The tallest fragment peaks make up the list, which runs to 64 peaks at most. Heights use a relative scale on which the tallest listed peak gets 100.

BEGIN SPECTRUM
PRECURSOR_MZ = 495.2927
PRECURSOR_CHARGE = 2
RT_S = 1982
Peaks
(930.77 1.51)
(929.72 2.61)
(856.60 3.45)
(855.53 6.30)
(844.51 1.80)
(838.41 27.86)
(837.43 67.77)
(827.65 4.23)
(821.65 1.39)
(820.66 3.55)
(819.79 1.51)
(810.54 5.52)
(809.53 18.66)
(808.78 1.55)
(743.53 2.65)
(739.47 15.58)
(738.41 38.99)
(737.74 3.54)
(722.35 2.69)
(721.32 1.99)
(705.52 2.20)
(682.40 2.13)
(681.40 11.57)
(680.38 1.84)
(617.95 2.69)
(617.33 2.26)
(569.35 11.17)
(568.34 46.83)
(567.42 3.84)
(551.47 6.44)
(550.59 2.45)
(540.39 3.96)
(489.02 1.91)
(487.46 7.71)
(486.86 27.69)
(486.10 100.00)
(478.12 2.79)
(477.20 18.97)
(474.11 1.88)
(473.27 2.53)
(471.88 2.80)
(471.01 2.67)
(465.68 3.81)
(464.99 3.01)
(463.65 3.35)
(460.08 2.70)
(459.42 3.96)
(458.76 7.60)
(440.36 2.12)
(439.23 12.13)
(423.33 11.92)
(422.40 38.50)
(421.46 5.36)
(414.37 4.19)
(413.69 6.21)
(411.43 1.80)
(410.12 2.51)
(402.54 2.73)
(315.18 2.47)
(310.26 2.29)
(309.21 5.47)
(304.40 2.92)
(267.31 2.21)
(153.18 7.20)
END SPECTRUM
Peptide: R(+6.02)FEELGVK(+6.02)
How sure: confident
Other candidates: none
Formula: C32[13C]12H72N12O13
Theoretical neutral mass: 988.5744 Da
Error: -3.6 ppm
Intensity explained: 70%
Backbone bonds with an ion: 7 of 7
Source protein: Lactoylglutathione lyase (Glo1, Q9CPU0)
Residues: 141-148
Ions assigned: 153.18: y1 | 309.21: y3 | 310.26: b2 | 414.37: y7 2+ | 422.40: y4 | 423.33: y4 M+1 | 439.23: b3 | 440.36: b3 M+1 | 486.10: parent-H2O 2+ | 551.47: y5 | 568.34: b4 | 569.35: b4 M+1 | 681.40: b5 | 682.40: b5 M+1 | 738.41: b6 | 739.47: b6 M+1 | 809.53: y7-H2O or a7 | 837.43: b7 | 838.41: b7 M+1

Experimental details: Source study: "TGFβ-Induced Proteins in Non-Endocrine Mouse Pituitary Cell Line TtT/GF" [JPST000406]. The analysed material came from Mus musculus. Experimental condition: strain: TtT/GF; material: cultured cells; silac mix: vehicle (light) and TGFβ (heavy); fraction: fraction 11. Proteolytic enzyme: trypsin. What were the spectra measured on? LTQ Orbitrap. Low-resolution MS/MS; allow 0.5 m/z on fragment masses.